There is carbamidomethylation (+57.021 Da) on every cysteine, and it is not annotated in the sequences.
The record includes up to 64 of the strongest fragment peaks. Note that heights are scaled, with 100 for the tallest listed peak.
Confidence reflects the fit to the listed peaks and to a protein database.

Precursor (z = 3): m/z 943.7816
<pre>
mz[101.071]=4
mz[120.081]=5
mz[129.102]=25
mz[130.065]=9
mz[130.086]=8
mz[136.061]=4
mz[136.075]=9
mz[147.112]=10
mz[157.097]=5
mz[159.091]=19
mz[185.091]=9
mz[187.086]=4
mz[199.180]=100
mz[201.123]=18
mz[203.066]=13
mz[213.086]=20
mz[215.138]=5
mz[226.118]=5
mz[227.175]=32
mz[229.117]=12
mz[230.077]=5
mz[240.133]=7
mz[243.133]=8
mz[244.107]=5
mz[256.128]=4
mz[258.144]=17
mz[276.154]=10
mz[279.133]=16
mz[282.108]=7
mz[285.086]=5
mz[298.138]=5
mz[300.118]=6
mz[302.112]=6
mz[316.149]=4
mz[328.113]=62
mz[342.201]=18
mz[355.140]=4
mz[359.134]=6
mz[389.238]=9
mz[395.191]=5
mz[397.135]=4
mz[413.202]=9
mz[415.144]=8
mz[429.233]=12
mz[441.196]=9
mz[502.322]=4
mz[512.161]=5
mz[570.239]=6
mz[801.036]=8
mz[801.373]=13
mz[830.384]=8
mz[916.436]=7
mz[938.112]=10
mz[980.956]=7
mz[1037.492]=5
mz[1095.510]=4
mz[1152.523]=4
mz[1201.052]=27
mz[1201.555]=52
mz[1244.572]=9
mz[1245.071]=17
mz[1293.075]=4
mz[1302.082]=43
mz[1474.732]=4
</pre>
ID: IIDSPDDIEGWDIANDDDKEAIIEK
Assignment confidence: highly likely, 90%
Modified residues: none
Theoretical neutral mass: 2828.3240 Da
Cleavages seen: 11 of 24
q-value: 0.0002
From protein: DNA ligase 3 (Bm4868, A0A0H5S2N5)
Taxon: Brugia malayi
Neutral mass: 2828.323 Da
Order taken from the database: G10-A21
Assigned peaks: y1+ at 147.112, y2+ at 276.154, y3+ at 389.238, y4+ at 502.322, y16++ at 916.436, y17++ at 980.956, y18++ at 1037.492, y20++ at 1152.523, y21++ at 1201.052, y22++ at 1244.572, y23++ at 1302.082, b2+ at 227.175, b3+ at 342.201, b4+ at 429.233, y1-H2O+ at 129.102, y1-NH3+ at 130.086, y2-H2O+ at 258.144, y23-H2O++ at 1293.075, a2+ at 199.180, p-NH3+++ at 938.112, internal SP-CO at 157.097, internal SP at 185.091, internal ID-CO at 201.123, internal DS at 203.066, internal PD at 213.086, internal IE-CO at 215.138, internal ID at 229.117, internal ND at 230.077, internal IE at 243.133, internal GW at 244.107, internal DSP-H2O at 282.108, internal IDS-H2O at 298.138, internal DSP at 300.118, internal WD at 302.112, internal IDS at 316.149, internal PDD at 328.113, internal GWD at 359.134, internal IDSP at 413.202, internal DSPD at 415.144, internal PDDI at 441.196, internal PDDIE at 570.239, imm(W) at 159.091, y21++ M+1 at 1201.555, y22++ M+1 at 1245.071

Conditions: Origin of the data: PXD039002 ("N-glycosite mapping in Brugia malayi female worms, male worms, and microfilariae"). Source species: Brugia malayi. Recorded for this sample: material: microfilariae; time: microfilariae; treatment: PNGase F deglycosylation in 18O water; extract: total tryptic peptides (no enrichment). The protease here was trypsin. Instrument used: Q Exactive. Fragmentation used: HCD.